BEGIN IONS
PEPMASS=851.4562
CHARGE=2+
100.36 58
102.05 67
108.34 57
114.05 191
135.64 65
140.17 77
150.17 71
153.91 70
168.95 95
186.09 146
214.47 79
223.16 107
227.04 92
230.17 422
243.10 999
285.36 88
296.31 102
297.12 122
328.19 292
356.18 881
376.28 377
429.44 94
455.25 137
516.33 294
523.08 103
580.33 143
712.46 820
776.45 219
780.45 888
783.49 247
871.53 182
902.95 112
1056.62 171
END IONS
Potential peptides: {"(ac)-AELVQGQSAPVGM(ox)K(tmt)": "99%"}
Modified residues: acetylation on the N-terminus, oxidation on M13 and a TMT 6/10/11-plex tag on K14
Elemental formula: C70[13C]4H125N18[15N]O24S
Monoisotopic mass: 1700.8970 Da
Error: +0.5 ppm
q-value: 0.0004
From protein: Far upstream element binding protein 3 (FUBP3, A0A8C0N646)
Precursor neutral mass: 1700.898 Da
Ions assigned: b2 243.10 | b3 356.18 | y5-CH4SO 712.46 | whole tag 230.17 | y1 376.28 | y3-CH4SO 516.33 | a3 328.19 | y6-CH4SO 783.49 | y5 776.45 | b1 114.05 | internal-QG 186.09 | y3 580.33 | b4 455.25 | immonium E 102.05

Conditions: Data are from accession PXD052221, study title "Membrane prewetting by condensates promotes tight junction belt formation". The sample analysed here came from Canis lupus familiaris. Conditions of this sample: strain: MDCK-II. Digest: trypsin. Note that the instrument was Orbitrap Fusion Lumos.